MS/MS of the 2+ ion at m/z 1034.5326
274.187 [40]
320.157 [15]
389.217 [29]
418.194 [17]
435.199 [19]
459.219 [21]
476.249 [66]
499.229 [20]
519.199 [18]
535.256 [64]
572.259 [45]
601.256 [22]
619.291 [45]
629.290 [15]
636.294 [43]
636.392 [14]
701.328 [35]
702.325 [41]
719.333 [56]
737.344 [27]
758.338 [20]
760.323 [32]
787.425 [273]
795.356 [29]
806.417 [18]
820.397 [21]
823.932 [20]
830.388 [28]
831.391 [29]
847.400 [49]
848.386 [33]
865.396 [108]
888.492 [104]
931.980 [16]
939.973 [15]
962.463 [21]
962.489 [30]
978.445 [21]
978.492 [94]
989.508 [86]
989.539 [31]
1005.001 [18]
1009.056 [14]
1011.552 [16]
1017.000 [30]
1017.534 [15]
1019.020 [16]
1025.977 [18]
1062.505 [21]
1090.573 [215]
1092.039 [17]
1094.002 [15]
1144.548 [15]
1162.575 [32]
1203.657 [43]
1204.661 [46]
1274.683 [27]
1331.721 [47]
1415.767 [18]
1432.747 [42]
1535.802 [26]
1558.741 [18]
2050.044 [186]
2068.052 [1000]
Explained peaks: y2 +VR at 274.187, y3 +D at 389.217, y4 +S at 476.249, y7 +PTI at 787.425, y8 +T at 888.492, y9 +T at 989.539, y10 +T at 1090.573, y11 +I at 1203.657, y12 +A at 1274.683, y13 +G at 1331.721, y14 +T at 1432.747, b3 +TAF at 320.157, b5 +NT at 535.256, b6 +T at 636.294, b7 +T at 737.344, b9 +GA at 865.396, b10 +I at 978.492, y4-NH3 at 459.219, y18-NH3^2 at 939.973, b7-H2O at 719.333, b9-H2O at 847.400, b9-NH3 at 848.386, b11-NH3 at 1062.505, b12-H2O at 1162.575, precursor at 2068.052, internal NTTT at 418.194, y11 iso1 at 1204.661
Ranking:
  TAFNTTTGAITTTPTISDVR (prob. 99%)
Precursor error: +1.1 ppm | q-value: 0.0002 | Taxon: Caulobacter vibrioides | Neutral mass: 2067.051 Da | Order not shown by the fragments: T1-F3, N4-T5, P14-I16, V19-R20

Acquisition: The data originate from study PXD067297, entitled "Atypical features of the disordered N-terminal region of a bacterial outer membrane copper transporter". The sample is from Caulobacter vibrioides NA1000. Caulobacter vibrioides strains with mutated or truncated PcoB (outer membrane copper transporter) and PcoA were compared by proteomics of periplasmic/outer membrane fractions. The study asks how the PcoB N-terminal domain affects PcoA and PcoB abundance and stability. Conditions of this sample: strain: NA1000; medium: PYE. The proteins were cleaved with trypsin. Measurements were performed with timsTOF Pro as the instrument.